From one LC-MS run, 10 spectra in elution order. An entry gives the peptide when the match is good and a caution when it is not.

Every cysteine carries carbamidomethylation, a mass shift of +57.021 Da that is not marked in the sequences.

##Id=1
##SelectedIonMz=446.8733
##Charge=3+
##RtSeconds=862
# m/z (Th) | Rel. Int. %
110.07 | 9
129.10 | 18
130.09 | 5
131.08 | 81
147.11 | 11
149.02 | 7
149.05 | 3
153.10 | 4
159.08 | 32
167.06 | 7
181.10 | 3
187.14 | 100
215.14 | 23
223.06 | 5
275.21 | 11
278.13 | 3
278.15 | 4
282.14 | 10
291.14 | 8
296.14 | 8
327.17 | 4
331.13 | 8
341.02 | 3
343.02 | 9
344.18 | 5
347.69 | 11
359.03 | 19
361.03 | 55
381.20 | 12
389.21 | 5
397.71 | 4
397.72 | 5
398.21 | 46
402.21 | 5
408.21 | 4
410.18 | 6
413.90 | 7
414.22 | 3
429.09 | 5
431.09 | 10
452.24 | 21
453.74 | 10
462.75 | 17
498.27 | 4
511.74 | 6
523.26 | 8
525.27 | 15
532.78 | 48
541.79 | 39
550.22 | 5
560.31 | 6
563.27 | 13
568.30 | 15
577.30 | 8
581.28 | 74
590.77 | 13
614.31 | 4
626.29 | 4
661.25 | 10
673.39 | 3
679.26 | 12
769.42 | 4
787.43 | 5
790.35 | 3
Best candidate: SASAHNLS(+79.97)SEKK
Confidence: weak
Other candidates: SASAHNLSS(+79.97)EKK [weak]
The site of the modification is ambiguous.
Fragment assignments (best match):
a2: 131.08
y10-H3PO4(2+): 541.79
b2: 159.08
y1-H2O: 129.10
y8-H3PO4(2+): 462.75
y10(2+): 590.77
y1: 147.11
y2: 275.21
imm(H): 110.07
internal SAH: 296.14
y11-H3PO4(2+): 577.30
internal SAHN: 410.18
y5-H3PO4: 560.31
y8(2+): 511.74
y1-NH3: 130.09
y7-H3PO4: 787.43
y9-H3PO4(2+): 498.27
y11(2+): 626.29
internal SAH-H2O: 278.13
p-H3PO4(3+): 414.22
y6-H3PO4: 673.39

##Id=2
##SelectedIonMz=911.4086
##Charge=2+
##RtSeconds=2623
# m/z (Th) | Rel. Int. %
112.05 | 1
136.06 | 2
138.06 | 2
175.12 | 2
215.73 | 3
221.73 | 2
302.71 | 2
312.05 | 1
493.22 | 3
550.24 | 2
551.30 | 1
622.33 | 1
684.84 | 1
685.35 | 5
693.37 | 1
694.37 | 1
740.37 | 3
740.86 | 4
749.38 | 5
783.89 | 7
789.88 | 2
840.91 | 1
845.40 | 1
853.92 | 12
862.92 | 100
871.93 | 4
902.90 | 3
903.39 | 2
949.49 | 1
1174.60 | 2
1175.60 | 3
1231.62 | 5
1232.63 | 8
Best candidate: T(+79.97)GSQHGPQNAAAATFQR
Confidence: weak
Other candidates: TGS(+79.97)QHGPQNAAAATFQR [weak]
The site of the modification is ambiguous.
Fragment assignments (best match):
y12: 1231.62
b5-H3PO4: 493.22
y1: 175.12
b6-H3PO4: 550.24
y11: 1174.60
y13(2+): 684.84
y6: 693.37
y5: 622.33
y9: 949.49
y4: 551.30

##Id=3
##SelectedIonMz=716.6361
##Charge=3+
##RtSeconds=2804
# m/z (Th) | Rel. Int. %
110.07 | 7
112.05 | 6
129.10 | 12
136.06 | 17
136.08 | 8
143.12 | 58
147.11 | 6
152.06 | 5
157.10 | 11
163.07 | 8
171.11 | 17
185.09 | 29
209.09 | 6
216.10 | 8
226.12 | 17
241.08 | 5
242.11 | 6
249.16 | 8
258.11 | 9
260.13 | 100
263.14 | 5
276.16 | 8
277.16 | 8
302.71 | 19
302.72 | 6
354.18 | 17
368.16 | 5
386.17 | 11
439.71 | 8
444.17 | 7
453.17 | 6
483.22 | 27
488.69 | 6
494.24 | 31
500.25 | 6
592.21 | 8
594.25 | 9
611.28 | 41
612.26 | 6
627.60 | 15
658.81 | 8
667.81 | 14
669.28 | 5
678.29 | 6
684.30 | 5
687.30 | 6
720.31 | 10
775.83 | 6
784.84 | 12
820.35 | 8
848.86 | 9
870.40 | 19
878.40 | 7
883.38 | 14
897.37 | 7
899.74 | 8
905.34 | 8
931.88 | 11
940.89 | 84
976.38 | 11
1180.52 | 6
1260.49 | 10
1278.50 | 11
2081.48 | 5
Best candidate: S(+79.97)SHSLPSEASSQPQQEQPSG
Confidence: very weak
Other candidates: SSHS(+79.97)LPSEASSQPQQEQPSG [very weak]; SS(+79.97)HSLPSEASSQPQQEQPSG [very weak]
The site of the modification is ambiguous.
Fragment assignments (best match):
y3: 260.13
internal PQQEQ: 611.28
b5-H3PO4: 494.24
b10-H3PO4(2+): 483.22
y8: 870.40
internal QPQ: 354.18
b9: 976.38
b12: 1278.50
internal QQE: 386.17
b12-H2O: 1260.49
b9-H3PO4(2+): 439.71
b5: 592.21
y2: 163.07
b8: 905.34
b9-H3PO4: 878.40
imm(H): 110.07
b8-H2O(2+): 444.17
b9(2+): 488.69
b8(2+): 453.17
y3-H2O: 242.11
b12-H3PO4: 1180.52
internal QQE-H2O: 368.16

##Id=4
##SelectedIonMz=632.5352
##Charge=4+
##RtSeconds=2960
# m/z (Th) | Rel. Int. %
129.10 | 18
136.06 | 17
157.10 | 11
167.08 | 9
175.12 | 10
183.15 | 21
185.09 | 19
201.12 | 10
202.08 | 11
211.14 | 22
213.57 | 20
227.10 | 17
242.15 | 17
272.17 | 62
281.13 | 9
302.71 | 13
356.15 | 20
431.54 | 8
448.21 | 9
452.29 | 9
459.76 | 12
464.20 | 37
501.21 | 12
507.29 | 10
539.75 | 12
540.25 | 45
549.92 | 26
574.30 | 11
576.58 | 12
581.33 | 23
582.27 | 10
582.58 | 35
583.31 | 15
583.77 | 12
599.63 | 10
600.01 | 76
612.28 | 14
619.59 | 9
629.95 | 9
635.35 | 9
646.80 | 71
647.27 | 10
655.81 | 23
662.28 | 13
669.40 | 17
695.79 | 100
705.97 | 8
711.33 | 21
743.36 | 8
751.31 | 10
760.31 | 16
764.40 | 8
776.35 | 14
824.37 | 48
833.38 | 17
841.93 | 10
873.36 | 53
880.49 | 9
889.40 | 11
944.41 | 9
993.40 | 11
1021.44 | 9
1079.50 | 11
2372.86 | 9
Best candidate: GGSPIIQEPEEPSEHREESS(+79.97)PR
Confidence: moderate
Other candidates: GGSPIIQEPEEPSEHREES(+79.97)SPR [very weak]; GGSPIIQEPEEPS(+79.97)EHREESSPR [very weak]
The site of the modification is ambiguous.
Fragment assignments (best match):
y11(2+): 695.79
y11-H3PO4(2+): 646.80
y2: 272.17
y14(2+): 873.36
y14-H3PO4(2+): 824.37
y11(3+): 464.20
y14(3+): 582.58
internal PIIQE: 581.33
internal PI: 211.14
internal PI-CO: 183.15
y12-H3PO4(2+): 711.33
internal EPE: 356.15
internal SP: 185.09
internal EP: 227.10
internal IQ: 242.15
y12(2+): 760.31
internal SP-CO: 157.10
b3: 202.08
y16-NH3(2+): 993.40
b20-H3PO4(2+): 1079.50
b6-H2O: 507.29
y12-H2O(2+): 751.31
y1: 175.12
y10(2+): 647.27
y19(4+): 582.27
b4-H2O: 281.13
b7-H2O: 635.35
internal SP-H2O: 167.08
internal PIIQ: 452.29
y17(3+): 705.97
b8-H2O: 764.40

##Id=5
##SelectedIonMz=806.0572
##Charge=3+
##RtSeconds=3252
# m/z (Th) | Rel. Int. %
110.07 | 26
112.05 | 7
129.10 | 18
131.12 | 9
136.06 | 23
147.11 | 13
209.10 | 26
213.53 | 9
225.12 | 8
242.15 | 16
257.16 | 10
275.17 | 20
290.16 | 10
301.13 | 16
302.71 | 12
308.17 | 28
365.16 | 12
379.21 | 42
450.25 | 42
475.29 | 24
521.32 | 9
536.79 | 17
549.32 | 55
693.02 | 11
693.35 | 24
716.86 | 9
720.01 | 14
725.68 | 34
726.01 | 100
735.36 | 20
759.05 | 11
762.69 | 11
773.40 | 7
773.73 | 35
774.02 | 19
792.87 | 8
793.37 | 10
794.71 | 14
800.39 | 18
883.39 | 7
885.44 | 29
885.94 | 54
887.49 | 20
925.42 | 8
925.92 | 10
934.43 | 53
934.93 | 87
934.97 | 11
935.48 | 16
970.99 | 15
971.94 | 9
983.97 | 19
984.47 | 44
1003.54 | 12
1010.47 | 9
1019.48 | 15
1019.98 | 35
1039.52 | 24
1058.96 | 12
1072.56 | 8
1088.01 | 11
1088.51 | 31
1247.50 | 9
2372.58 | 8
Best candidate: LQHAVPADDGTTRS(+79.97)PSIDSIQK
Confidence: moderate
Other candidates: LQHAVPADDGTT(+79.97)RSPSIDSIQK [very weak]; LQHAVPADDGT(+79.97)TRSPSIDSIQK [very weak]
The site of the modification is ambiguous.
Fragment assignments (best match):
y17(2+) iso1: 934.93
b5: 549.32
y17-H3PO4(2+) iso1: 885.94
y17(2+): 934.43
y18(2+) iso1: 984.47
b3: 379.21
b4: 450.25
y19(2+) iso1: 1019.98
y20(3+): 725.68
b11-NH3: 1088.51
y17-H3PO4(2+): 885.44
internal HAV: 308.17
imm(H): 110.07
y4: 475.29
y2: 275.17
y8: 887.49
y13(2+): 735.36
y18(2+): 983.97
y1-H2O: 129.10
p-NH3(3+): 800.39
y18-H3PO4(2+) iso1: 935.48
b2: 242.15
y19(2+): 1019.48
y1: 147.11
y20(2+): 1088.01
y18-H3PO4(2+): 934.97
y2-H2O: 257.16
y14(2+) iso1: 793.37
y17-NH3(2+): 925.92
a5: 521.32
y19-H2O(2+): 1010.47
b2-NH3: 225.12
y17-H2O(2+): 925.42
y14(2+): 792.87
p-H3PO4(3+): 773.40

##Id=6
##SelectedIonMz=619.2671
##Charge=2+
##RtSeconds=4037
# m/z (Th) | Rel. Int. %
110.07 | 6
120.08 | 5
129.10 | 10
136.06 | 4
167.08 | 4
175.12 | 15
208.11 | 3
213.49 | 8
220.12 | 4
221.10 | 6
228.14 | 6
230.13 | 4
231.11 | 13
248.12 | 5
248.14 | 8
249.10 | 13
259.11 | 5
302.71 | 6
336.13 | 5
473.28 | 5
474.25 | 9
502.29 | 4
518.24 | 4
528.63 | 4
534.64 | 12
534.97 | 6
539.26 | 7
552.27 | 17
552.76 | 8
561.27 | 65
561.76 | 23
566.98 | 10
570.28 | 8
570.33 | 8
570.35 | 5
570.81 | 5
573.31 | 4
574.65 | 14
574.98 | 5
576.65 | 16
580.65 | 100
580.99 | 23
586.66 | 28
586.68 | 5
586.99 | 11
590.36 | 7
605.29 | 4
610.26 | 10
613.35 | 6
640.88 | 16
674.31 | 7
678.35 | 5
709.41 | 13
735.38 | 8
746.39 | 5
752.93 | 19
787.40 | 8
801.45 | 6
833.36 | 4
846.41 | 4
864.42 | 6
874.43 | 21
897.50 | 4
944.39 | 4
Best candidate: QFEGS(+79.97)TSFVR
Confidence: weak
Other candidates: QFEGSTS(+79.97)FVR [very weak]; QFEGST(+79.97)SFVR [very weak]
The site of the modification is ambiguous.
Fragment assignments (best match):
y1: 175.12
p-H2O(2+): 610.26
y7-H3PO4: 735.38
p-H3PO4(2+): 570.28
a2: 248.14
y8-H3PO4: 864.42
y6-H3PO4: 678.35
imm(F): 120.08
b2-NH3: 259.11
y8-H2O: 944.39
y7: 833.36

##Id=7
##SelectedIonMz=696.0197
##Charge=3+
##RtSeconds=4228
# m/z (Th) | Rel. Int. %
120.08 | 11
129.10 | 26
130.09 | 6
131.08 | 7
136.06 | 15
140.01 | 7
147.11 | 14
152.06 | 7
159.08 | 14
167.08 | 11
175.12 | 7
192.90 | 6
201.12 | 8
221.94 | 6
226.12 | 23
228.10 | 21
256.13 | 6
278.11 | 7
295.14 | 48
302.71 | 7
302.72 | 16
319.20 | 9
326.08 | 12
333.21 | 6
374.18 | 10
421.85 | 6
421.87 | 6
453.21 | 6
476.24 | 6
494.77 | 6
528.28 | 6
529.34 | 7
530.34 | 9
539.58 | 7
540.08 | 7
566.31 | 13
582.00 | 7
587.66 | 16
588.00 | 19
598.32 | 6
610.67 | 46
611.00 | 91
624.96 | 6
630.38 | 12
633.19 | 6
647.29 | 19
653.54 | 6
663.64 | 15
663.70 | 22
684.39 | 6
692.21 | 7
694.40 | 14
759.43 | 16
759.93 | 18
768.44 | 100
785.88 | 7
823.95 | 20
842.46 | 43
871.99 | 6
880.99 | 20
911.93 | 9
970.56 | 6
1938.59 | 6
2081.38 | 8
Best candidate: SAS(+79.97)PQPAFHLKPDTPVSVK
Confidence: very strong
Mods: phosphorylation on S3; Chemical formula: C91H145N24O30P; Calculated monoisotopic mass: 2085.0296 Da; Precursor mass error: +3.7 ppm
Fragment assignments:
y14(2+): 768.44
y8: 842.46
y1-H2O: 129.10
b3-H3PO4: 228.10
y16(2+): 880.99
y15-NH3(2+): 823.95
y16(3+) iso1: 588.00
y14-H2O(2+) iso1: 759.93
y14-H2O(2+): 759.43
y16(3+): 587.66
y1: 147.11
internal PAFHLK: 694.40
b2: 159.08
internal PAFHL: 566.31
b3: 326.08
y6: 630.38
imm(F): 120.08
b17-H2O(2+): 911.93
a2: 131.08
y5: 529.34
y12(2+): 684.39
y3: 333.21
y9: 970.56
y16-H2O(2+): 871.99
b5-H3PO4: 453.21
y1-NH3: 130.09

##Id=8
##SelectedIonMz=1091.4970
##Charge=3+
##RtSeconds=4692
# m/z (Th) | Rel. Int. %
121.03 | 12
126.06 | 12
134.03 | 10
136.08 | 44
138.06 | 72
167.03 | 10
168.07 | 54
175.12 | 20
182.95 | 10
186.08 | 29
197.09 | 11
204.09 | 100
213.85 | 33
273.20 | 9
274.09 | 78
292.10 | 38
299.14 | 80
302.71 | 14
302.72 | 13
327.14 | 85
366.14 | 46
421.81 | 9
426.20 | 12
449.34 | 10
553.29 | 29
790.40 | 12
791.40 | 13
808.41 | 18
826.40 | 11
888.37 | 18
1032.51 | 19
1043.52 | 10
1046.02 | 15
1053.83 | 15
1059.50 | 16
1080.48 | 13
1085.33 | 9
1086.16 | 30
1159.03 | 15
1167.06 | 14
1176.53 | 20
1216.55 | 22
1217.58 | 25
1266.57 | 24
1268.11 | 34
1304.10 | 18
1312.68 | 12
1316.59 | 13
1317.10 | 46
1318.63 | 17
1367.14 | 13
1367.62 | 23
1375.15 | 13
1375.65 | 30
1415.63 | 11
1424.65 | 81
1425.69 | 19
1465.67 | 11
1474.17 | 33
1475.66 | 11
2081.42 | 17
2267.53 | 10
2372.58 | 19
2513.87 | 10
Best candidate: YYVNTTTNETTWERPSSSPGIPAS(+79.97)PGSHR
Confidence: moderate
Fragment assignments:
b2: 327.14
a2: 299.14
imm(Y): 136.08
b23-H2O(2+): 1268.11
y26-H3PO4(2+) iso1: 1375.65
y5: 553.29
y1: 175.12
y8: 888.37
y26-H3PO4(2+): 1375.15
y24(2+): 1316.59
b3: 426.20
y8-H3PO4: 790.40
y26-NH3(2+): 1415.63

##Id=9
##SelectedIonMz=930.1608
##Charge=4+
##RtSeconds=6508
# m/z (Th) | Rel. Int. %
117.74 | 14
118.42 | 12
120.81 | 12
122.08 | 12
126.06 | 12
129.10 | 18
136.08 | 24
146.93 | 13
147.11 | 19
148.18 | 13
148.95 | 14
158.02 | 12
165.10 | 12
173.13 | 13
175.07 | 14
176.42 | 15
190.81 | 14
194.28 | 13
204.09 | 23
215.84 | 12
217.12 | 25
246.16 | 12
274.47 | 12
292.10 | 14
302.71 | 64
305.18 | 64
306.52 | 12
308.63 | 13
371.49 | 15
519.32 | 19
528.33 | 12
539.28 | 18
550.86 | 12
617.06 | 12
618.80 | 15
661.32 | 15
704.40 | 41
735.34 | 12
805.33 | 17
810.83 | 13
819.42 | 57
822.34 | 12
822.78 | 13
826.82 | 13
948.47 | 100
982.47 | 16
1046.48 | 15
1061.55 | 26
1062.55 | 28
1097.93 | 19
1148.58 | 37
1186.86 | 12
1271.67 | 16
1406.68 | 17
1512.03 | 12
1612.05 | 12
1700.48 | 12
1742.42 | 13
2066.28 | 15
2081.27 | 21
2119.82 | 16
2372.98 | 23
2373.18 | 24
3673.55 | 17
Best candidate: SDSS(+79.97)EGFLQLPHQDSQDSSSVGSNSLEDGQTLGTK
Confidence: very weak
Other candidates: S(+79.97)DSSEGFLQLPHQDSQDSSSVGSNSLEDGQTLGTK [very weak]; SDS(+79.97)SEGFLQLPHQDSQDSSSVGSNSLEDGQTLGTK [very weak]
The site of the modification is ambiguous.
Fragment assignments (best match):
y9: 948.47
y3: 305.18
y8: 819.42
y7: 704.40
y11: 1148.58
y10 iso1: 1062.55
y10: 1061.55
y5: 519.32
b20-H2O(2+): 1097.93
y1: 147.11
y1-H2O: 129.10
y14: 1406.68
b8-H3PO4: 805.33
b10-H3PO4: 1046.48
a2: 175.07

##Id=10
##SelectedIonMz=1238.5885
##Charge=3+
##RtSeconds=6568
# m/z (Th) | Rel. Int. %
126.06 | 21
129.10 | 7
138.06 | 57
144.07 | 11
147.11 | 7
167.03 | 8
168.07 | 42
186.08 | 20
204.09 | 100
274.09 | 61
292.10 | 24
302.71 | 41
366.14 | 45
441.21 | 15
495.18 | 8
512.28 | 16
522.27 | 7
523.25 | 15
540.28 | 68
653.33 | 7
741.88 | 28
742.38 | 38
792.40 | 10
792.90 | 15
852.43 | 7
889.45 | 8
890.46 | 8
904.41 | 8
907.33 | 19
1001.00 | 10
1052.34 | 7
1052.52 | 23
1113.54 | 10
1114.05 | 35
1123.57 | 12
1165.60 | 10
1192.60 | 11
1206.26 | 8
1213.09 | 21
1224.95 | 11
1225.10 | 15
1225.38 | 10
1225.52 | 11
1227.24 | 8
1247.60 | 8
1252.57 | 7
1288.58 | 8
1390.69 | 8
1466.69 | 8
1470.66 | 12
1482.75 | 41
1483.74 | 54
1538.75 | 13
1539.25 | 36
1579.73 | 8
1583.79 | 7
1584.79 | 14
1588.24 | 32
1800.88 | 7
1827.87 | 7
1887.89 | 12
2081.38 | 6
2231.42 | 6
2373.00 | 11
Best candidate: APSANVPQSSAIS(+79.97)PTPEISSETPGYIYSSNFHAVK
Confidence: weak
Other candidates: APSANVPQSSAISPT(+79.97)PEISSETPGYIYSSNFHAVK [weak]
The site of the modification is ambiguous.
Fragment assignments (best match):
b6: 540.28
y13 iso1: 1483.74
y13: 1482.75
y13(2+) iso1: 742.38
y29-H3PO4(2+) iso1: 1539.25
y13(2+): 741.88
y9: 1052.52
a6: 512.28
y14(2+) iso1: 792.90
b5: 441.21
b6-NH3: 523.25
y29-H3PO4(2+): 1538.75
b15-H2O: 1470.66
b12: 1123.57
b13-H3PO4: 1192.60
y10: 1165.60
y20(2+): 1113.54
y14(2+): 792.40
y8 iso1: 890.46
y8: 889.45
b15-H3PO4: 1390.69
y1-H2O: 129.10
b6-H2O: 522.27
y1: 147.11
b9: 852.43
b18: 1827.87
y14: 1583.79

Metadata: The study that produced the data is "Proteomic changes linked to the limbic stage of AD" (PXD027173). The sample is from Homo sapiens. Postmortem brain regions affected in the limbic stage of Alzheimer's disease (Braak III-IV) were compared with control brains by global proteomics, acetylation stoichiometry and phosphoproteomics. The regions are total hippocampus, CA1, entorhinal cortex and perirhinal cortex. Only 7 runs are deposited here, all from Alzheimer's disease tissue, mostly phosphoproteome runs. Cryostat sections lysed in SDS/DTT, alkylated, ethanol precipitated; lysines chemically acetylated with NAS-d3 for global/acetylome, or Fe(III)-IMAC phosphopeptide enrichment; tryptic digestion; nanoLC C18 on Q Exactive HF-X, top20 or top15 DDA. Sample details: material: brain tissue, perirhinal cortex; clinical group: Alzheimer's disease (Braak stage III-IV); extract: Fe(III)-IMAC phosphopeptide enrichment. Proteins were subjected to digestion with trypsin. Fragmentation = HCD.